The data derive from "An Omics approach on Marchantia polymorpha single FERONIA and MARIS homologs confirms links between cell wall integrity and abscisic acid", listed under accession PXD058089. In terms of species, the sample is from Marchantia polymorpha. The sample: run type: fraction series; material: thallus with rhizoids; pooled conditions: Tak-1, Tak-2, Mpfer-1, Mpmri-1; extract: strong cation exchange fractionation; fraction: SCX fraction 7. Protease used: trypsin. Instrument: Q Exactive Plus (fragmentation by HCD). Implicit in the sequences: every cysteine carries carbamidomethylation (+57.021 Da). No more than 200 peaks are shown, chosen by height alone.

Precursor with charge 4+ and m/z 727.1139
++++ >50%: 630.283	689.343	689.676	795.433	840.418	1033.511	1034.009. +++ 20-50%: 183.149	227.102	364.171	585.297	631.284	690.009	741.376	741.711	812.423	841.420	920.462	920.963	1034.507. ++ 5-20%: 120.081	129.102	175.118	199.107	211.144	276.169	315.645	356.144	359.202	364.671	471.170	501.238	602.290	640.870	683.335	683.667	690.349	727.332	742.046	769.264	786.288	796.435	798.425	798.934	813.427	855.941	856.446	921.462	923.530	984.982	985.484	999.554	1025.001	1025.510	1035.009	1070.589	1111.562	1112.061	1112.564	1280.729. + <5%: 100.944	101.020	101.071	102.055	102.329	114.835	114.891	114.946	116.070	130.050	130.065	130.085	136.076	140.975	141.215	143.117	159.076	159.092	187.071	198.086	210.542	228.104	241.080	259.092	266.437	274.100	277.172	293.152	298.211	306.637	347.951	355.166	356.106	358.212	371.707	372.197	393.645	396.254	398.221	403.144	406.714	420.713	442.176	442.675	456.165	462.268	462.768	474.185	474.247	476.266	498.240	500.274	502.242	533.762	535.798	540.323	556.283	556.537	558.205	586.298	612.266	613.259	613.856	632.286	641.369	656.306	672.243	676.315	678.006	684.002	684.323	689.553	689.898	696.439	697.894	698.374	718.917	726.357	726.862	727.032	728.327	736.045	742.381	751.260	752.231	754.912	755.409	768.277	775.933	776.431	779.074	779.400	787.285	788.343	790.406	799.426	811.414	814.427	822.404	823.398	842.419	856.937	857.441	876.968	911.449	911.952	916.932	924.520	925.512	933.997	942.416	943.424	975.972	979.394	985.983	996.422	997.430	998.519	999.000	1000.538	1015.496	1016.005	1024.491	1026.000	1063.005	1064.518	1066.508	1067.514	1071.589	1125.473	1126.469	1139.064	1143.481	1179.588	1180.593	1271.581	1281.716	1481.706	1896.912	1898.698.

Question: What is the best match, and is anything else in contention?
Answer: RASGEEPLPEEDSNNPLFKPIPEPSR
Confidence in the match: 0.99

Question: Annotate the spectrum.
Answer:
* 102.06 = immonium E
* 120.08 = immonium F
* 159.08 = internal AS
* 175.12 = y1
* 183.15 = internal PL-28
* 187.07 = internal GE
* 199.11 = internal EP-28
* 211.14 = internal PL
* 227.10 = internal EP
* 228.10 = internal EP 13C
* 241.08 = internal EE-18
* 259.09 = internal EE
* 274.10 = internal SGE
* 276.17 = internal FK
* 277.17 = internal FK 13C
* 293.15 = y5^2
* 306.64 = b6-18^2
* 315.65 = b6^2
* 355.17 = b4-17
* 356.14 = internal EEP
* 358.21 = internal PLF
* 359.20 = y3
* 364.17 = b7^2
* 364.67 = b7^2 13C
* 372.20 = b4
* 398.22 = y7^2
* 403.14 = internal SGEE
* 420.71 = b8^2
* 462.27 = y8^2
* 462.77 = y8^2 13C
* 471.17 = internal PEED
* 501.24 = b5
* 502.24 = b5 13C
* 533.76 = b10^2
* 535.80 = y9^2
* 558.21 = internal PEEDS
* 585.30 = y5
* 586.30 = y5 13C
* 602.29 = a6
* 612.27 = b6-18
* 613.26 = b6-17
* 630.28 = b6
* 631.28 = b6 13C
* 632.29 = b6 13C2
* 640.87 = y11^2
* 641.37 = y11^2 13C
* 672.24 = internal PEEDSN
* 689.34 = y18^3
* 689.68 = y18^3 13C
* 690.01 = y18^3 13C2
* 690.35 = y18^3 13C3
* 696.44 = internal PLFKPI
* 697.89 = y12^2
* 698.37 = y6
* 754.91 = y13^2
* 755.41 = y13^2 13C
* 795.43 = y7
* 796.44 = y7 13C
* 798.43 = y14^2
* 798.93 = y14^2 13C
* 812.42 = a8
* 813.43 = a8 13C
* 814.43 = a8 13C2
* 822.40 = b8-18
* 840.42 = b8
* 841.42 = b8 13C
* 842.42 = b8 13C2
* 855.94 = y15^2
* 856.45 = y15^2 13C
* 911.45 = y16-18^2
* 911.95 = y16-17^2
* 920.46 = y16^2
* 920.96 = y16^2 13C
* 921.46 = y16^2 13C2
* 923.53 = y8
* 975.97 = y17-18^2
* 984.98 = y17^2
* 985.48 = y17^2 13C
* 985.98 = y17^2 13C2
* 1025.00 = y18-17^2
* 1025.51 = y18-17^2 13C
* 1033.51 = y18^2
* 1034.01 = y18^2 13C
* 1034.51 = y18^2 13C2
* 1035.01 = y18^2 13C3
* 1066.51 = b10
* 1067.51 = b10 13C
* 1070.59 = y9
* 1071.59 = y9 13C
* 1280.73 = y11

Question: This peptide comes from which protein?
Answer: Eukaryotic translation initiation factor 3 subunit H (AXG93_2520s1220, A0A176W616), residues 321 to 346 (shared; other genes: 1).

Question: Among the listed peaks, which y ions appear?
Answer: y1, y3, y5, y6, y7, y8, y9, y11, y12, y13, y14, y15, y16, y17 and y18.

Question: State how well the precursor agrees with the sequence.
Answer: The calculated m/z comes out at 727.1136, for an error of +0.4 ppm.